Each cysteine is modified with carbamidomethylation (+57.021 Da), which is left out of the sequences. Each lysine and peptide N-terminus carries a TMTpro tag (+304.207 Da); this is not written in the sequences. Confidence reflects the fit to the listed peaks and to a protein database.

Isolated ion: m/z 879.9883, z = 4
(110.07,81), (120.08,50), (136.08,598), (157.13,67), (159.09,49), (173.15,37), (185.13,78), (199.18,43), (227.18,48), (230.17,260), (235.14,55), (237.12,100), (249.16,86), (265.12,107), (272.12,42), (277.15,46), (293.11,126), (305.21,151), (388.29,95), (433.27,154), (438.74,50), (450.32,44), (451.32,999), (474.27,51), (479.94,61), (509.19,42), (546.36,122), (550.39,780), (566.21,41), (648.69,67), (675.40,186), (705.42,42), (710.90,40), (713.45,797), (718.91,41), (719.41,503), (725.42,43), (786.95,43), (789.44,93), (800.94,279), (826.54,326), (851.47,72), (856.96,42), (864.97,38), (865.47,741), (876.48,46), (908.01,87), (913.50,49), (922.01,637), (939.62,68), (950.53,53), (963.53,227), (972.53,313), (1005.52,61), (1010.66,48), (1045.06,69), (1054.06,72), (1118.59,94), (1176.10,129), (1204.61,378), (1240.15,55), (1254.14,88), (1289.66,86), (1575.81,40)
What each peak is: y1 = 451.32, y2 = 550.39, y3 = 713.45, y4 = 826.54, y5 = 939.62, y6 = 1010.66, b1 = 433.27, b2 = 546.36, b3 = 675.40, b4 = 789.44, b5 = 876.48, b6 = 1005.52, b7++ = 719.41, b8++ = 800.94, b9++ = 865.47, b10++ = 922.01, b11++ = 972.53, b12++ = 1054.06, b13++ = 1118.59, b14++ = 1176.10, b15++ = 1204.61, b16++ = 1254.14, b17++ = 1289.66, b7-NH3++ = 710.90, b9-NH3++ = 856.96, b10-NH3++ = 913.50, b11-H2O++ = 963.53, b12-H2O++ = 1045.06, AI-CO internal = 157.13, AI internal = 185.13, IL-CO internal = 199.18, IL internal = 227.18, TY-CO internal = 237.12, LY-CO internal = 249.16, TY internal = 265.12, DGV internal = 272.12, LY internal = 277.15, YE internal = 293.11, TYED internal = 509.19, EKY internal = 725.42, imm(Y) = 136.08, whole tag = 305.21
Top hit: QLENSEKYEITYEDGVAILYVK - confident
Elemental formula: C142[13C]21H257N29[15N]6O49 | Calculated mass: 3515.9221 Da | Share of listed intensity explained: 86% | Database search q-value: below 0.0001 | Measured neutral mass: 3515.924 Da | Order not shown by the fragments: none

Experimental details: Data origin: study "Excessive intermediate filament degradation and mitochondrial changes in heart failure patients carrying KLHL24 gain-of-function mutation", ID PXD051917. This sample is of Homo sapiens origin. Digest: trypsin. Instrument and fragmentation method: Orbitrap Exploris 480, HCD.